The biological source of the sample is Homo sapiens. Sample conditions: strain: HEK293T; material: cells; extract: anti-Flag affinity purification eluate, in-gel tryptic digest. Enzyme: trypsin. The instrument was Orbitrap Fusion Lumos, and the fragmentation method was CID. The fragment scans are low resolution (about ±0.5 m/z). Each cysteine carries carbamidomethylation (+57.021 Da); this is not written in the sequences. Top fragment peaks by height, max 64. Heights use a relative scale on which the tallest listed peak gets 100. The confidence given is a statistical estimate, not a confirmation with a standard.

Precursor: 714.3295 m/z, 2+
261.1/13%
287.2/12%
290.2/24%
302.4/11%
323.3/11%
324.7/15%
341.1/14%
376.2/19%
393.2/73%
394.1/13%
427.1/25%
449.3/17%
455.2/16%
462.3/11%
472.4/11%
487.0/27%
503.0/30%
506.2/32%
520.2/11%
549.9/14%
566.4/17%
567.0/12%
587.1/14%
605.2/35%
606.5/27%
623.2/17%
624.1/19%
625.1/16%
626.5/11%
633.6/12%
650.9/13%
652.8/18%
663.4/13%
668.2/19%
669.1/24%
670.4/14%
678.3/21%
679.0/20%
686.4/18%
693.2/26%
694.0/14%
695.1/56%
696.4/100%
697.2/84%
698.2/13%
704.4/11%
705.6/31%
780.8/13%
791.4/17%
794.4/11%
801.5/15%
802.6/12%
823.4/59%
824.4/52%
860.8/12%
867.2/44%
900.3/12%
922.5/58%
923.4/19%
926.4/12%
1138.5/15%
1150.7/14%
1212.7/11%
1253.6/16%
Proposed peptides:
- M[+31.9898]NDIVKEFEDR | probable
Modifications: dioxidation on M1 | Monoisotopic mass: 1426.6398 Da | Mass error: +3.2 ppm | Share of listed intensity explained: 34% | Backbone bonds with an ion: 8 of 10 | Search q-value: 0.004 | Species: Homo sapiens | Residues whose order the peaks leave open: M1-N2, F8-E9
Explained peaks:
261.1,b2-NH3
290.2,y2
393.2,b3
394.1,b3 iso1
506.2,b4
566.4,y4
605.2,b5
678.3,y5-NH3
695.1,y5
705.6,precursor-H2O++
823.4,y6
922.5,y7
923.4,y7 iso1
1138.5,b9
1150.7,y9
1253.6,b10